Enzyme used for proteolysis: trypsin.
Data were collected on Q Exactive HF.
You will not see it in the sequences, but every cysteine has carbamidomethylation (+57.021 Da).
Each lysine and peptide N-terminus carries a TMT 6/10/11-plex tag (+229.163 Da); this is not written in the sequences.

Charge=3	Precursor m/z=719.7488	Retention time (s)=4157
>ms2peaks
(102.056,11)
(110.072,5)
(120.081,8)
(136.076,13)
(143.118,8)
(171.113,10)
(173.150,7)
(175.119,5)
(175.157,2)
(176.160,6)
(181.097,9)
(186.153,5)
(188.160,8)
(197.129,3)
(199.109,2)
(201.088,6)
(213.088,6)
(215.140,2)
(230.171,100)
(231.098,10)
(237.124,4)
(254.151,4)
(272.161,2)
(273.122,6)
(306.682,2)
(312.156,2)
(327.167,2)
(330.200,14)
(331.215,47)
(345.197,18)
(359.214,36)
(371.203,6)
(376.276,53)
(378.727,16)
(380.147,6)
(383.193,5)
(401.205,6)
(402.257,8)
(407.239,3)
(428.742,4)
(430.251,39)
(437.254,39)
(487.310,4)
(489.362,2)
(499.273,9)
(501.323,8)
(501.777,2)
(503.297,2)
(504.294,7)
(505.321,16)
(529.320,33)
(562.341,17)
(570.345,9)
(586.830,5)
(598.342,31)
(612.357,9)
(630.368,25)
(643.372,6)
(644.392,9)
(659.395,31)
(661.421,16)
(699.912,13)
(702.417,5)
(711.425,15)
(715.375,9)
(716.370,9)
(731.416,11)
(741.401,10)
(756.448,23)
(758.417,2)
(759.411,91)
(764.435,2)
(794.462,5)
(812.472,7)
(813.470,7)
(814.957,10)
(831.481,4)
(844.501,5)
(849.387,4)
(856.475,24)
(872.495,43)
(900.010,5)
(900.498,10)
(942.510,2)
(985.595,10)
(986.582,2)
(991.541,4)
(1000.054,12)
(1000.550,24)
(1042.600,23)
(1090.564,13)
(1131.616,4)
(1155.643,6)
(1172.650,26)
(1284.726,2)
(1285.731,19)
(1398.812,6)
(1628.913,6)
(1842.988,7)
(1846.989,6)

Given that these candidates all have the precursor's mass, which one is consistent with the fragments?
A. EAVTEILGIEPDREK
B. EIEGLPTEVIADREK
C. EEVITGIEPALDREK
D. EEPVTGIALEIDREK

Option A.

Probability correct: 99%
Identified fragments: 230.171: intact tag | 759.411: b5 | 376.276: y1 | 331.215: y3++ | 872.495: b6 | 430.251: b2 | 437.254: y5++ | 359.214: b1 | 529.320: b3 | 1172.650: y8 | 630.368: b4 | 856.475: y5-NH3 | 1042.600: b8 | 1285.731: y9 | 661.421: y3 | 505.321: y2 | 699.912: y10++ | 102.056: imm E | 731.416: a5 | 171.113: int AV | 741.401: b5-H2O | 814.957: y12++ | 231.098: int TE | 612.357: b4-H2O | 644.392: y3-NH3 | 501.323: a3 | 402.257: a2 | 143.118: int AV-CO | 401.205: int AVTE | 1398.812: y10 | 1628.913: y12 | 213.088: int PD | 643.372: y9++ | 844.501: a6 | 900.010: y14++ | 586.830: y8++ | 254.151: int AVT-H2O | 428.742: y5-NH3++ | 487.310: y2-H2O | 501.777: y6++ | 272.161: int AVT | 764.435: y11++ | 1284.726: b10